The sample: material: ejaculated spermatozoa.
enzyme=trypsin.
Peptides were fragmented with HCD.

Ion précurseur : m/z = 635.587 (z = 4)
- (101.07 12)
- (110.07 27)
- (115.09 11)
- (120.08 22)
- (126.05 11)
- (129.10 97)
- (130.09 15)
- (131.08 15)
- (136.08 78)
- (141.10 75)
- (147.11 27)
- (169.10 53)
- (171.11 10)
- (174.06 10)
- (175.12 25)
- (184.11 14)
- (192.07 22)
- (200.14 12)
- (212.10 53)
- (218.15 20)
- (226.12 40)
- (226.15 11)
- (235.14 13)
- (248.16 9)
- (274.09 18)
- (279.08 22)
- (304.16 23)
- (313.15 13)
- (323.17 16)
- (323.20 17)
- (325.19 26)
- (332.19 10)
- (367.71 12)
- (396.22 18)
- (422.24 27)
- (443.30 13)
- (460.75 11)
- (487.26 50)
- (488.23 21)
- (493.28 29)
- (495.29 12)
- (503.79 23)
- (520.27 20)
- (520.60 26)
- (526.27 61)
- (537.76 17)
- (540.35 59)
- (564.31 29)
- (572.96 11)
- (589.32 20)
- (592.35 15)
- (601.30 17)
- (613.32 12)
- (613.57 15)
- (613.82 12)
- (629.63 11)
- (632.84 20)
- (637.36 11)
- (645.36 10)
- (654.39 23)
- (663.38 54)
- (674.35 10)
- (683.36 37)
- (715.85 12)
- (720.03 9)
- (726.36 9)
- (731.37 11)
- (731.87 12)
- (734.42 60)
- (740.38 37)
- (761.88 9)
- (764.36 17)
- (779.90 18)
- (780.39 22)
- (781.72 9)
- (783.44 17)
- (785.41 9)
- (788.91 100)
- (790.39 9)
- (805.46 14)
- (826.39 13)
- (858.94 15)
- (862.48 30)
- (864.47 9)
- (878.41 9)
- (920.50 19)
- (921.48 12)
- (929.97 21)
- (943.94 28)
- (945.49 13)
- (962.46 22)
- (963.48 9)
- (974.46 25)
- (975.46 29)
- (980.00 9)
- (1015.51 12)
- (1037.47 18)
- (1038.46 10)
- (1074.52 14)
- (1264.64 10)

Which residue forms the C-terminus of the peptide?
Lysine, symbol K.

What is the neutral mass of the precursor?
Using (m/z − 1.00728) × 4, the mass is 2538.319 Da.

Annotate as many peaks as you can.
[(101.07, "Q immonium"), (110.07, "H immonium"), (129.10, "y1-H2O"), (130.09, "y1-NH3"), (141.10, "a2"), (147.11, "y1"), (169.10, "b2"), (171.11, "internal VA"), (184.11, "internal PN-CO"), (200.14, "y2-H2O"), (212.10, "internal PN"), (218.15, "y2"), (226.12, "internal PQ"), (226.15, "internal PK"), (313.15, "internal TPN"), (323.17, "internal PPQ"), (325.19, "internal PQV"), (396.22, "internal PQVA"), (422.24, "internal PPQV"), (443.30, "y4"), (460.75, "y8^2"), (493.28, "b5"), (526.27, "y15^3"), (540.35, "y5"), (564.31, "b6"), (589.32, "y11^2"), (632.84, "y12^2"), (637.36, "y6-NH3"), (654.39, "y6"), (663.38, "b7"), (674.35, "y13-H2O^2"), (683.36, "y13^2"), (731.37, "y14-H2O^2"), (731.87, "y14-NH3^2"), (734.42, "b8"), (740.38, "y14^2"), (779.90, "y15-H2O^2"), (780.39, "y15-NH3^2"), (783.44, "y7"), (788.91, "y15^2"), (805.46, "b9"), (858.94, "y17-H2O^2"), (862.48, "b10"), (920.50, "y8"), (929.97, "y19-H2O^2"), (980.00, "y20-NH3^2"), (1015.51, "y21-NH3^2"), (1264.64, "y12")]

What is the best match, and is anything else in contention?
APPQVAVAAGTPNTSGSIHENPPKAK [confident]

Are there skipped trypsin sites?
Uncut after K24; total 1.

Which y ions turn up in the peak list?
y1, y2, y4, y5, y6, y7, y8, y11, y12, y13, y14 and y15.

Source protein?
IQ domain-containing protein N (IQCN, Q9H0B3), residues 530 to 555.